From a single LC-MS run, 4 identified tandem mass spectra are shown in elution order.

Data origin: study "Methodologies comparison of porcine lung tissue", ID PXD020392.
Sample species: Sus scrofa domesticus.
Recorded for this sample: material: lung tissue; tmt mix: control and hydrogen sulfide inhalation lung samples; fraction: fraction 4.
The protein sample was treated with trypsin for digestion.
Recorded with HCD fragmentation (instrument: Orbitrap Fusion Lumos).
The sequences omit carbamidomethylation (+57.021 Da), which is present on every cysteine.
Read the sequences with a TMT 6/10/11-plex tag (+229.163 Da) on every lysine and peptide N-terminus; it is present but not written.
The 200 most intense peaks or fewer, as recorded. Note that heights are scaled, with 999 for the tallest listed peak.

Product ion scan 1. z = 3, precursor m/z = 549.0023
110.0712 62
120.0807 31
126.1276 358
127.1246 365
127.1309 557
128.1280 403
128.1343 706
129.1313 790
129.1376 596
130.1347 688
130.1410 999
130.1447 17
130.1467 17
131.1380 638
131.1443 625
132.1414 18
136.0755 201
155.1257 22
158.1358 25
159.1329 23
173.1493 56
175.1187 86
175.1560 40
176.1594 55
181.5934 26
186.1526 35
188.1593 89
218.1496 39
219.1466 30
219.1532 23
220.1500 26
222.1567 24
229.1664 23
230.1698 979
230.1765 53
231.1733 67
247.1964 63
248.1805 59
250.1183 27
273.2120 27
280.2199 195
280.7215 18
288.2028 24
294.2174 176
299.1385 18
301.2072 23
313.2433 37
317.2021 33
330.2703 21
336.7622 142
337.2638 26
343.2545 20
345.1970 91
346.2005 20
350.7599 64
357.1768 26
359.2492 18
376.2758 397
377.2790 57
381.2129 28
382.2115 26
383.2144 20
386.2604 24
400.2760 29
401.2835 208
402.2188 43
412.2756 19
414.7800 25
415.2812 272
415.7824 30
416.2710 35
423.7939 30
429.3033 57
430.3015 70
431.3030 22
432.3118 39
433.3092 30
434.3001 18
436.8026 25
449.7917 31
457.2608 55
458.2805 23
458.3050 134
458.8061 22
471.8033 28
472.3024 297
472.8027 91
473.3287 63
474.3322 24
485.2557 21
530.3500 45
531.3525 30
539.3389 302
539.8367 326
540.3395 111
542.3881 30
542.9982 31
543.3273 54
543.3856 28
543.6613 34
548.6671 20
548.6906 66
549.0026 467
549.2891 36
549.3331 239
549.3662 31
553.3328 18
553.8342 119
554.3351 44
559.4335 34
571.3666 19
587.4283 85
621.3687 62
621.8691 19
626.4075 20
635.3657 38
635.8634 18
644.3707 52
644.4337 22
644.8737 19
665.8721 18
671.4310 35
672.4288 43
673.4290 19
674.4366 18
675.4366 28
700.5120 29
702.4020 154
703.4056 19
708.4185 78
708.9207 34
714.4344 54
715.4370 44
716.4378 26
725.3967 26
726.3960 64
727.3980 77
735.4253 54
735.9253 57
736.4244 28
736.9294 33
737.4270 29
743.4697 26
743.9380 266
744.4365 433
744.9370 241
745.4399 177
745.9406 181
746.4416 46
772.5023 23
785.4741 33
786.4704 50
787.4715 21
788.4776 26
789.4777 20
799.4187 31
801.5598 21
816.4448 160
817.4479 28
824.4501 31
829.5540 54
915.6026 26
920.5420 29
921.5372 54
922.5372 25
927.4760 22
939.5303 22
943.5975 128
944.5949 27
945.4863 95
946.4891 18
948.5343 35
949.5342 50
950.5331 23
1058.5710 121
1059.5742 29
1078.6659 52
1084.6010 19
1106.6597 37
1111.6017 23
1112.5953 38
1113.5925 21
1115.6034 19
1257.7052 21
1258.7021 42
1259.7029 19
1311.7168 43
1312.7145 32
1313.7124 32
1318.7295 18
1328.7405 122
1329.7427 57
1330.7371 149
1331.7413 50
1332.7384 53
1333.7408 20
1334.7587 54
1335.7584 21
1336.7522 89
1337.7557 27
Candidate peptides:
#1 KLENYYK (99%)
Peaks accounted for:
376.2758 y1 +K
539.3389 y2 +Y
702.4020 y3 +Y
816.4448 y4 +N
945.4863 y5 +E
1058.5710 y6 +L
587.4283 b1 +K
294.2174 b1^2
700.5120 b2 +L
350.7599 b2^2
829.5540 b3 +E
415.2812 b3^2
943.5975 b4 +N
472.3024 b4^2
1106.6597 b5 +Y
553.8342 b5^2
635.3657 b6^2 +Y
359.2492 y1-NH3
799.4187 y4-NH3
927.4760 y5-H2O
559.4335 a1
801.5598 a3
915.6026 a4
1078.6659 a5
542.9982 parent-H2O^3
543.3273 parent-NH3^3
549.0026 parent^3
357.1768 int. LEN
136.0755 Imm-Y
230.1698 intact tag
126.1276 reporter ion
127.1246 reporter ion
127.1309 reporter ion
128.1280 reporter ion
128.1343 reporter ion
129.1313 reporter ion
129.1376 reporter ion
130.1347 reporter ion
130.1410 reporter ion
130.1447 reporter ion
130.1467 reporter ion
131.1380 reporter ion
131.1443 reporter ion
132.1414 reporter ion M+1
231.1733 intact tag M+1
377.2790 y1 M+1
415.7824 b3^2 M+1
472.8027 b4^2 M+1
540.3395 y2 M+1
543.6613 parent-NH3^3 M+1
549.3331 parent^3 M+1
554.3351 b5^2 M+1
635.8634 b6^2 M+1
703.4056 y3 M+1
817.4479 y4 M+1
944.5949 b4 M+1
946.4891 y5 M+1
1059.5742 y6 M+1

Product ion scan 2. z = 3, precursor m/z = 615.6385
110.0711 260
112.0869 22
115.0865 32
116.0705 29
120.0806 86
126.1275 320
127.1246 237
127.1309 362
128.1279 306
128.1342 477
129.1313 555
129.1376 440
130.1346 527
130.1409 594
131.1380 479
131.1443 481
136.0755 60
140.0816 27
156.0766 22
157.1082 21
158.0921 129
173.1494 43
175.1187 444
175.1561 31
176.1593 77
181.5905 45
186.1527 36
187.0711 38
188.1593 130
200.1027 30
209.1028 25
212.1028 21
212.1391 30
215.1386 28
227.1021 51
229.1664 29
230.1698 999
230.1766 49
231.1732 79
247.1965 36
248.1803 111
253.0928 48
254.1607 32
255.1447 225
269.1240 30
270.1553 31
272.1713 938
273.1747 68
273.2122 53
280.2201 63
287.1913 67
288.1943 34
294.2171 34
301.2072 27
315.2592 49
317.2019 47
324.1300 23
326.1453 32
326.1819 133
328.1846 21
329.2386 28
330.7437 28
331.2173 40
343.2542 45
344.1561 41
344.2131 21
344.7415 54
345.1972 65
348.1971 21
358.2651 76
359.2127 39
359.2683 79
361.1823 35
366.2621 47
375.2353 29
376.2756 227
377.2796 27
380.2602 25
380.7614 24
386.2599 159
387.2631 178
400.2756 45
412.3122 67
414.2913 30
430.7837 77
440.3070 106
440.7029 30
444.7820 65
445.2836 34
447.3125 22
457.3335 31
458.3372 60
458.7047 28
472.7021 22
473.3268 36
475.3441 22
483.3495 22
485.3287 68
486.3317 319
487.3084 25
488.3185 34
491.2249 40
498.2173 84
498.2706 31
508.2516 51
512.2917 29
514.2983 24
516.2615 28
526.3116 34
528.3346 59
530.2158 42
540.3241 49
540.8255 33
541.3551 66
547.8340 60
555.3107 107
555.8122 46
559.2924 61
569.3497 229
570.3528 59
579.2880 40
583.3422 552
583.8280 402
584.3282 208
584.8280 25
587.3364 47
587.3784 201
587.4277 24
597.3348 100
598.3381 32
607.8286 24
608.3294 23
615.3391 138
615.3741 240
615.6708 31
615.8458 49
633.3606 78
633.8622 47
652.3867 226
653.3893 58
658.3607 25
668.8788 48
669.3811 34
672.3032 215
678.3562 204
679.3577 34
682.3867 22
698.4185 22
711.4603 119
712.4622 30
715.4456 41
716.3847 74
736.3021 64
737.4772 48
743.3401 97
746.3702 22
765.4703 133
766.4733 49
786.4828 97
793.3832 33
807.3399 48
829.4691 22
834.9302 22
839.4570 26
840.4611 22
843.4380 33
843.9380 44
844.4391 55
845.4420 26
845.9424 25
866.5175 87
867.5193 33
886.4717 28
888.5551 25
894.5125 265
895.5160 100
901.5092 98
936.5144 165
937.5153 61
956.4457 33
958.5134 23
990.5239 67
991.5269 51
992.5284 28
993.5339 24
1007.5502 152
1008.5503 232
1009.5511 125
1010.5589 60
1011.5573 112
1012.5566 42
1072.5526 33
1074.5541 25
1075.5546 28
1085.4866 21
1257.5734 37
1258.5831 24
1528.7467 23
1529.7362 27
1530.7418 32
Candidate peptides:
#1 DM[Oxidation]EDAHDAQVLLSR (90%)
Peaks accounted for:
175.1187 y1 +R
375.2353 y3 +LS
488.3185 y4 +L
715.4456 y6 +QV
786.4828 y7 +A
901.5092 y8 +D
555.3107 y10^2 +AH
345.1972 b1 +D
736.3021 b4 +M[Oxidation]ED
807.3399 b5 +A
472.7021 b6^2 +H
530.2158 b7^2 +D
157.1082 y1-H2O
158.0921 y1-NH3
698.4185 y6-NH3
672.3032 b4-CH4SO
743.3401 b5-CH4SO
317.2019 a1
110.0711 Imm-H
112.0869 Imm-R-NH3
230.1698 intact tag
126.1275 reporter ion
127.1246 reporter ion
127.1309 reporter ion
128.1279 reporter ion
128.1342 reporter ion
129.1313 reporter ion
129.1376 reporter ion
130.1346 reporter ion
130.1409 reporter ion
131.1380 reporter ion
131.1443 reporter ion
231.1732 intact tag M+1
555.8122 y10^2 M+1

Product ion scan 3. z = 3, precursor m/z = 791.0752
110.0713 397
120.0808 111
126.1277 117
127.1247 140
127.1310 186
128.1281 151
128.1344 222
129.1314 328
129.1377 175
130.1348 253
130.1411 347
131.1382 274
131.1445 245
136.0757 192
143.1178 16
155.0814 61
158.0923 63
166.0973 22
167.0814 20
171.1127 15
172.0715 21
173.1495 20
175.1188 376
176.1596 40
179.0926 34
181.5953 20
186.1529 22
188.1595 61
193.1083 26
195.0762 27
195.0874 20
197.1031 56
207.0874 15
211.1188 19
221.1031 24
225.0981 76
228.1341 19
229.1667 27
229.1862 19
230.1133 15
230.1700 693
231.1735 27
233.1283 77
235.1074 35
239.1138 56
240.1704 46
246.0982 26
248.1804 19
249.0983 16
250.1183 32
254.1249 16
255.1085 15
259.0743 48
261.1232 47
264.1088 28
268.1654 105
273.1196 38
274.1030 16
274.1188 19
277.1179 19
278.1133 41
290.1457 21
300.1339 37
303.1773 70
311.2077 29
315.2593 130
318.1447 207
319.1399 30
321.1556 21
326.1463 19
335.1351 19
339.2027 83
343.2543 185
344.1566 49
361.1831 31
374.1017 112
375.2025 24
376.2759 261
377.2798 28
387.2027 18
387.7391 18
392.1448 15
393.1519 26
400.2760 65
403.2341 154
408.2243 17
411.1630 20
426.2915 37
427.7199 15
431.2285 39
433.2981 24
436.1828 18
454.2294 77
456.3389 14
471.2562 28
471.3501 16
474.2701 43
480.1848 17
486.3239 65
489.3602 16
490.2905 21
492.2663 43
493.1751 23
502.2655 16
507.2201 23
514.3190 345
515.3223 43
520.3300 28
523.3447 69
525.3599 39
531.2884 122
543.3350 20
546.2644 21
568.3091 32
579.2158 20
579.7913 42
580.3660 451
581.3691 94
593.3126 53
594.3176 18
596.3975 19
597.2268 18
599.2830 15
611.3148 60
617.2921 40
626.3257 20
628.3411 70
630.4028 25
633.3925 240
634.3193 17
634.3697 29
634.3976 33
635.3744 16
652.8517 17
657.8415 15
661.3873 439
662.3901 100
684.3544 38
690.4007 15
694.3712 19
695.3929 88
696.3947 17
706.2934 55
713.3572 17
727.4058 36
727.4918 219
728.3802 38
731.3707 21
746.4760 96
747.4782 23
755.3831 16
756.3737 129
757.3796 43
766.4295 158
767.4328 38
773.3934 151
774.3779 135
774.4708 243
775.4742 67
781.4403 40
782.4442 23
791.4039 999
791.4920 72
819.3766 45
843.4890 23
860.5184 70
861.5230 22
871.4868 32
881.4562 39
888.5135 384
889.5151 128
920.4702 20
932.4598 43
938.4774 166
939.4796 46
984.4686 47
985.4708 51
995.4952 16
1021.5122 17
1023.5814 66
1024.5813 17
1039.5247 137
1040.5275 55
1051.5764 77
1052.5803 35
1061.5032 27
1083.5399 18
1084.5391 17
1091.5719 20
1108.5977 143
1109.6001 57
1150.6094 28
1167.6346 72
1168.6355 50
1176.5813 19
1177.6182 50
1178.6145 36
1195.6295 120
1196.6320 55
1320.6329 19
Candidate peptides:
#1 IGNFLNYGSHTGDADGFK (99%)
Peaks accounted for:
376.2759 y1 +K
523.3447 y2 +F
580.3660 y3 +G
695.3929 y4 +D
766.4295 y5 +A
881.4562 y6 +D
938.4774 y7 +G
1039.5247 y8 +T
1176.5813 y9 +H
1320.6329 y11 +GS
343.2543 b1 +I
400.2760 b2 +G
514.3190 b3 +N
661.3873 b4 +F
774.4708 b5 +L
888.5135 b6 +N
1051.5764 b7 +Y
1108.5977 b8 +G
1195.6295 b9 +S
375.2025 y5-NH3^2
920.4702 y7-H2O
1021.5122 y8-H2O
579.7913 y9-H2O^2
871.4868 b6-NH3
1091.5719 b8-NH3
1177.6182 b9-H2O
657.8415 b10-H2O^2
315.2593 a1
486.3239 a3
633.3925 a4
746.4760 a5
860.5184 a6
1023.5814 a7
1167.6346 a9
172.0715 int. GN
197.1031 int. SH-CO
207.0874 int. SH-H2O
211.1188 int. HT-CO
221.1031 int. HT-H2O
225.0981 int. SH
228.1341 int. LN
239.1138 int. HT
250.1183 int. NY-CO
274.1030 int. TGD
278.1133 int. NY
319.1399 int. GNF
326.1463 int. SHT
335.1351 int. NYG
411.1630 int. HTGD
110.0713 Imm-H
120.0808 Imm-F
136.0757 Imm-Y
230.1700 intact tag
126.1277 reporter ion
127.1247 reporter ion
127.1310 reporter ion
128.1281 reporter ion
128.1344 reporter ion
129.1314 reporter ion
129.1377 reporter ion
130.1348 reporter ion
130.1411 reporter ion
131.1382 reporter ion
131.1445 reporter ion
231.1735 intact tag M+1
377.2798 y1 M+1
515.3223 b3 M+1
581.3691 y3 M+1
634.3976 a4 M+1
662.3901 b4 M+1
696.3947 y4 M+1
747.4782 a5 M+1
767.4328 y5 M+1
775.4742 b5 M+1
861.5230 a6 M+1
889.5151 b6 M+1
939.4796 y7 M+1
1024.5813 a7 M+1
1040.5275 y8 M+1
1052.5803 b7 M+1
1109.6001 b8 M+1
1168.6355 a9 M+1
1178.6145 b9-H2O M+1
1196.6320 b9 M+1

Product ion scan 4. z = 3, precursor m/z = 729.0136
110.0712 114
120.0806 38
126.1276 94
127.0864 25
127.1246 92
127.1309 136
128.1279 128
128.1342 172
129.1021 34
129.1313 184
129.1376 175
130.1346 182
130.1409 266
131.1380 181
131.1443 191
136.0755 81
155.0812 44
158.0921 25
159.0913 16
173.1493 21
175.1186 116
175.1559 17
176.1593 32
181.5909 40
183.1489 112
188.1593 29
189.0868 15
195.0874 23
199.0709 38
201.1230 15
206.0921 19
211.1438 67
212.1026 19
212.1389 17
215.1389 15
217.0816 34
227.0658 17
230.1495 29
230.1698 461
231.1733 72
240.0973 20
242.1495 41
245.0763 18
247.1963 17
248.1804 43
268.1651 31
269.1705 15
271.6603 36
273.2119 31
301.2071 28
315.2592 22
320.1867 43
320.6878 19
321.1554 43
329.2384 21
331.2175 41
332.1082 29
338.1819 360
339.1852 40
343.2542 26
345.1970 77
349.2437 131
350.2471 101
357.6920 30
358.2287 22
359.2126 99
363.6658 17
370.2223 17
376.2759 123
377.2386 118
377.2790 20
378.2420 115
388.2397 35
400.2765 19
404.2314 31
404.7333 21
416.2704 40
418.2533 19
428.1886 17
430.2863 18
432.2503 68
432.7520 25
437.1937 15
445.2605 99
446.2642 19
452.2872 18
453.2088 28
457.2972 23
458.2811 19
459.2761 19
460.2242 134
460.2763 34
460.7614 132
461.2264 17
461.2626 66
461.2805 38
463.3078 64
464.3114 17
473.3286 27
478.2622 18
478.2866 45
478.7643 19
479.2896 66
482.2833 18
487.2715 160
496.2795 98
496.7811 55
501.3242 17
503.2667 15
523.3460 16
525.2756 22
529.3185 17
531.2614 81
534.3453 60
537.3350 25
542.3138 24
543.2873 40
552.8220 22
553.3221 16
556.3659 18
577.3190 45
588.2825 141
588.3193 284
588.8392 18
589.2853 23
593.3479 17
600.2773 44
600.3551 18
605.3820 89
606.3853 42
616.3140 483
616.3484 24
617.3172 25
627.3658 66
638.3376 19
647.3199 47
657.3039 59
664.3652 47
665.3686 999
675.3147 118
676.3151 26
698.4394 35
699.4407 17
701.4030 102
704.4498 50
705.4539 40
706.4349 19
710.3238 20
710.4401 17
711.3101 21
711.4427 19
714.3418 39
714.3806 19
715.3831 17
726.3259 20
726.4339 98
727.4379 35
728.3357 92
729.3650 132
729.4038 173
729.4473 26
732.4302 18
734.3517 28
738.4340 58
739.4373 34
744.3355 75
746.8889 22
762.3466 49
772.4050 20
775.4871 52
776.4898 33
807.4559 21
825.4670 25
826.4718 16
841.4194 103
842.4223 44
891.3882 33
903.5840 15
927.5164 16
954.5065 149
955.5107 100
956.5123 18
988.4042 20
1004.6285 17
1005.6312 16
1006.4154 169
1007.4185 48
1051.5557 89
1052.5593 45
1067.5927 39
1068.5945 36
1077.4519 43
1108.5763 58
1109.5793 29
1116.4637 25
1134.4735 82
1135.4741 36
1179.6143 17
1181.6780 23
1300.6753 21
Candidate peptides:
#1 DDAGSSEDAGPLLQFDYR (99%)
Peaks accounted for:
175.1186 y1 +R
338.1819 y2 +Y
453.2088 y3 +D
600.2773 y4 +F
841.4194 y6 +LQ
954.5065 y7 +L
1051.5557 y8 +P
1108.5763 y9 +G
1179.6143 y10 +A
345.1970 b1 +D
460.2242 b2 +D
531.2614 b3 +A
588.2825 b4 +G
675.3147 b5 +S
762.3466 b6 +S
891.3882 b7 +E
1006.4154 b8 +D
1077.4519 b9 +A
1134.4735 b10 +G
158.0921 y1-NH3
321.1554 y2-NH3
710.3238 y5-H2O
711.3101 y5-NH3
657.3039 b5-H2O
744.3355 b6-H2O
988.4042 b8-H2O
1116.4637 b10-H2O
503.2667 a3
647.3199 a5
734.3517 a6
268.1651 int. GPL
332.1082 int. SED
452.2872 int. PLLQ
714.3806 int. PLLQFD
120.0806 Imm-F
136.0755 Imm-Y
230.1698 intact tag
126.1276 reporter ion
127.1246 reporter ion
127.1309 reporter ion
128.1279 reporter ion
128.1342 reporter ion
129.1313 reporter ion
129.1376 reporter ion
130.1346 reporter ion
130.1409 reporter ion
131.1380 reporter ion
131.1443 reporter ion
231.1733 intact tag M+1
339.1852 y2 M+1
461.2264 b2 M+1
589.2853 b4 M+1
676.3151 b5 M+1
715.3831 int. PLLQFD M+1
842.4223 y6 M+1
955.5107 y7 M+1
956.5123 y7 M+2
1007.4185 b8 M+1
1052.5593 y8 M+1
1109.5793 y9 M+1
1135.4741 b10 M+1